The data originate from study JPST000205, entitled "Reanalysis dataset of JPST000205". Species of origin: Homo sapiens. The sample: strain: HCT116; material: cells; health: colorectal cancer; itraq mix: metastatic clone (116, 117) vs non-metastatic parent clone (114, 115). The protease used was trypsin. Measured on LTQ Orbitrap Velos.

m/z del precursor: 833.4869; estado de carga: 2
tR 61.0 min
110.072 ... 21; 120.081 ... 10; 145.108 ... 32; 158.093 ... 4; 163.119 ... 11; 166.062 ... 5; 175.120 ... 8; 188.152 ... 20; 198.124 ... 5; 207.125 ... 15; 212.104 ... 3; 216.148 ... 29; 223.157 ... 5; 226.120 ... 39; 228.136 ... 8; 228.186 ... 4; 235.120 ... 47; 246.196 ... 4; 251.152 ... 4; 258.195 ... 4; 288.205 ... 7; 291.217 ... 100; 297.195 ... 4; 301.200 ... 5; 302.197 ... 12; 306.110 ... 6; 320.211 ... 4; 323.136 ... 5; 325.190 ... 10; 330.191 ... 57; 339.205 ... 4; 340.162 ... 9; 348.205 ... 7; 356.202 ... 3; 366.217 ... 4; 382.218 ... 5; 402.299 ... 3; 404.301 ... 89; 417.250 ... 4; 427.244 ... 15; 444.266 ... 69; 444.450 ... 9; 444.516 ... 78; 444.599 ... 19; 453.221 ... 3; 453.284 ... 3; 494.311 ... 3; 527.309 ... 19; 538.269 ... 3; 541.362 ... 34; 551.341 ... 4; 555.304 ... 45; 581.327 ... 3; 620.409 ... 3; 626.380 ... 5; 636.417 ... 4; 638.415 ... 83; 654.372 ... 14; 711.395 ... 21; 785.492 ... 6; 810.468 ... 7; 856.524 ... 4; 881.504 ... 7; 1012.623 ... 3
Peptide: [iTRAQ4plex]-ANPQVGVAFPHIK[iTRAQ4plex] [near certain]
PTMs: an iTRAQ 4-plex tag on the N-terminus and an iTRAQ 4-plex tag on K13 | Elemental formula: C72[13C]6H124N20[15N]2O18 | Theoretical neutral mass: 1664.9606 Da | Precursor error: -0.8 ppm | Bond coverage: 12 of 12 | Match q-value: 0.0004 | From protein: X-ray repair cross-complementing protein 5 (XRCC5, P13010) | Position in protein: 401-413 | Neutral mass: 1664.959 Da | Residues whose order the peaks leave open: none
Fragment matches:
m/z 110.072: immonium H
m/z 120.081: immonium F
m/z 145.108: intact tag
m/z 188.152: a1
m/z 198.124: int. PQ-CO
m/z 207.125: int. PH-CO
m/z 212.104: int. NP
m/z 216.148: b1
m/z 223.157: int. HI-CO
m/z 226.120: int. PQ
m/z 228.136: int. QV
m/z 235.120: int. PH
m/z 251.152: int. HI
m/z 291.217: y1
m/z 302.197: a2
m/z 325.190: int. PQV
m/z 330.191: b2
m/z 340.162: int. NPQ
m/z 348.205: int. PHI
m/z 404.301: y2
m/z 427.244: b3
m/z 453.221: int. AFPH
m/z 527.309: a4
m/z 541.362: y3
m/z 555.304: b4
m/z 620.409: y4-H2O
m/z 626.380: a5
m/z 638.415: y4
m/z 654.372: b5
m/z 711.395: b6
m/z 785.492: y5
m/z 810.468: b7
m/z 856.524: y6
m/z 881.504: b8
m/z 1012.623: y8